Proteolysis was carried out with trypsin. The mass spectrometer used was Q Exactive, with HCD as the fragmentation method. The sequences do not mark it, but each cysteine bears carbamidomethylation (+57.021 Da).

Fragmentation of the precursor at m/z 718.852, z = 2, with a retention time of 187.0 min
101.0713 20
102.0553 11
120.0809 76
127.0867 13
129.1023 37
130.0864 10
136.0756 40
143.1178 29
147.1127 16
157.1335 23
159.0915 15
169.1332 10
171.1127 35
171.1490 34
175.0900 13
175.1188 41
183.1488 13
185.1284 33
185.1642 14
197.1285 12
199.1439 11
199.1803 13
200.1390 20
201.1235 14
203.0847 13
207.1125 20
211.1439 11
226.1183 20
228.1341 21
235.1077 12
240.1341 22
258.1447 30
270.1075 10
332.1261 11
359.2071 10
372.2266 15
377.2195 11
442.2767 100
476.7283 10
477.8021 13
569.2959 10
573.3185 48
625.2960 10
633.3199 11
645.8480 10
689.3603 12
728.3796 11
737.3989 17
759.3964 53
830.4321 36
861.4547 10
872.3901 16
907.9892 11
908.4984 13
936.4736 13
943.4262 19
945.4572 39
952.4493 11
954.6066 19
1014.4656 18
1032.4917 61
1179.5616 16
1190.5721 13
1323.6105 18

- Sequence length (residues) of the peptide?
  It has 13 residues.

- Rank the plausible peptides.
  IGSFSDAWMPGLR [99%]

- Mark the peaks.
  442.2767 -> y4; 120.0809 -> Imm-F; 1032.4917 -> y9; 759.3964 -> y6; 573.3185 -> y5; 175.1188 -> y1; 945.4572 -> y8; 830.4321 -> y7; 171.1127 -> b2; 258.1447 -> b3; 143.1178 -> a2; 240.1341 -> b3-H2O; 207.1125 -> internal SF-CO; 1323.6105 -> y12; 1179.5616 -> y10; 159.0915 -> Imm-W; 235.1077 -> internal SF

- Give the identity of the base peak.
  The signal at m/z 442.2767 corresponds to y4, namely the last 4 residues (PGLR), charge 1+.

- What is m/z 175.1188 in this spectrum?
  m/z: 175.1188 | Ion: y1 | Description: the last residue (R), charge 1+